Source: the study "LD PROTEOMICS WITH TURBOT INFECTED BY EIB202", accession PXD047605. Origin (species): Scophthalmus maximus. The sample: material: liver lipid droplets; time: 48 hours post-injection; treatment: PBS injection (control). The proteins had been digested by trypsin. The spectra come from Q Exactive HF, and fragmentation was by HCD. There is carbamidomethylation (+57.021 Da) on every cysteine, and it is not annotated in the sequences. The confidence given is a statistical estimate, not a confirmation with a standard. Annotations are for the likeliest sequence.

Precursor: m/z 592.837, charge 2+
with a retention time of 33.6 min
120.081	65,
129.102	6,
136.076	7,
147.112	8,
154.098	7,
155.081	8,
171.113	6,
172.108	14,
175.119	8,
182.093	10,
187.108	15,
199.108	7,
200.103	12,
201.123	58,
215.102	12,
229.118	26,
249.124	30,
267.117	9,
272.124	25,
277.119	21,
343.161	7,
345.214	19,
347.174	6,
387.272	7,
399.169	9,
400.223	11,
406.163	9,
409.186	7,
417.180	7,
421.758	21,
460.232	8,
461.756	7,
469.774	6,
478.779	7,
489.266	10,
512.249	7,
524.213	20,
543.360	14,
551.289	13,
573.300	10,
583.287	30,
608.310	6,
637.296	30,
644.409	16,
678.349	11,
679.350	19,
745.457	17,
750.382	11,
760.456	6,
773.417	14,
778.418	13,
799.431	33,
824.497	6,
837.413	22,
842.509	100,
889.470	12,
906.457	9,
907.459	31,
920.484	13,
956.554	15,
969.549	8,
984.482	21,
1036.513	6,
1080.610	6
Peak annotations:
175.119 y1
387.272 y3
543.360 y5
644.409 y6
745.457 y7
842.509 y8
421.758 y8^2
956.554 y9
478.779 y9^2
229.118 b2
343.161 b3
824.497 y8-H2O
469.774 y9-H2O^2
201.123 a2
Best candidate: DLNPTTGVIVR
Confidence: 0.99
Modified residues: none
Theoretical neutral mass: 1183.6561 Da
Explained intensity: 30%
Bonds covered: 7 of 10
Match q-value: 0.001
Measured neutral mass: 1183.659 Da
Peptide ends: one end was not made by the enzyme
Order not fixed by the main ion series: D1-L2, G7-V8, I9-V10